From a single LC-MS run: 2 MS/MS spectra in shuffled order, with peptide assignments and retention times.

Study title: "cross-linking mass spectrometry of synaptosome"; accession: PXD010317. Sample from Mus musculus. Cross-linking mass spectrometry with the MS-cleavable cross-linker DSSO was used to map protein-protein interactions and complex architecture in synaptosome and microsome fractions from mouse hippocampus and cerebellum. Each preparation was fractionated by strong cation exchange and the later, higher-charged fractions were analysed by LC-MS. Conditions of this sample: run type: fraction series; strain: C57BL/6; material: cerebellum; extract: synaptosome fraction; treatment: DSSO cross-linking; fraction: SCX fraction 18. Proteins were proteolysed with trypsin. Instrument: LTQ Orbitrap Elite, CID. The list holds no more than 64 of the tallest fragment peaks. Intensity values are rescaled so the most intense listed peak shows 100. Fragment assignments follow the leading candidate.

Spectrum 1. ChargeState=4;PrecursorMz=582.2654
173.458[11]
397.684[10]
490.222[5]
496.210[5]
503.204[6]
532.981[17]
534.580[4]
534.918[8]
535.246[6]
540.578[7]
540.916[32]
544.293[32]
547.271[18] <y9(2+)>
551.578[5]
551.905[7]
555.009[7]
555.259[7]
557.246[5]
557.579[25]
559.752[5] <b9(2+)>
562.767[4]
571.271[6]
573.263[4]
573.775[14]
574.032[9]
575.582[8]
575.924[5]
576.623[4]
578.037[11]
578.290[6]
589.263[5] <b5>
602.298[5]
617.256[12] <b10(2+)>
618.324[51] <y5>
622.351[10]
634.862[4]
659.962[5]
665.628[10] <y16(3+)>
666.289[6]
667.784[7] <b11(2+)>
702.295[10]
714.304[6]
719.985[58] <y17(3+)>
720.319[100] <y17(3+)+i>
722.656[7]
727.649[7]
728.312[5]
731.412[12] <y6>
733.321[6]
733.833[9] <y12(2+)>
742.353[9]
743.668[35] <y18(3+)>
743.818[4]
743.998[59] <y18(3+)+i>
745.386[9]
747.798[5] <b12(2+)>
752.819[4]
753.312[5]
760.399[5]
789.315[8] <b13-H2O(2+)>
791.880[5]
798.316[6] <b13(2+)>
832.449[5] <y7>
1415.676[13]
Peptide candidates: {"PAYQEDREEDTC(cam)TIGEREK": "99%"}
RT (min): 45.8

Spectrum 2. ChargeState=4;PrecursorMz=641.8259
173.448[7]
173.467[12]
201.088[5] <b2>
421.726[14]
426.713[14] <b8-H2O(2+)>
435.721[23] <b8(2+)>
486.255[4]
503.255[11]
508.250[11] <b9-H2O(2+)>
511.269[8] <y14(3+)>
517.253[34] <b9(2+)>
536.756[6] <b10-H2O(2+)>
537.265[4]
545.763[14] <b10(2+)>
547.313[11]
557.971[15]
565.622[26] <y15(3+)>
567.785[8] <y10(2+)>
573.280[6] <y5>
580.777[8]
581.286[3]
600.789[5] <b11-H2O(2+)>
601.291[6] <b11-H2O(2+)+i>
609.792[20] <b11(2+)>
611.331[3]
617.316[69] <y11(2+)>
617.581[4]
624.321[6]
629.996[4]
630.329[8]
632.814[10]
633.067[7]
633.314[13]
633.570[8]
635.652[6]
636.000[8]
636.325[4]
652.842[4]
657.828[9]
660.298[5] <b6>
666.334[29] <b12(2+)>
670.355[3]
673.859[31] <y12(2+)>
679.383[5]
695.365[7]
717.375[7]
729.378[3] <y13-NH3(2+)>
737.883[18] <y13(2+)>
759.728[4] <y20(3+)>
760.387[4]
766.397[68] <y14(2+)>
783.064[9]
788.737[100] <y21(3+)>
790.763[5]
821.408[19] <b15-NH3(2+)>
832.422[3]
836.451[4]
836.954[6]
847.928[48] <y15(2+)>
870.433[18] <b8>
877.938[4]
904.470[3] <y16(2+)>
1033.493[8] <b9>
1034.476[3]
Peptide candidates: {"AESERSPLYGQLVDLGYLSSSHR": "99%"}
RT (min): 124.2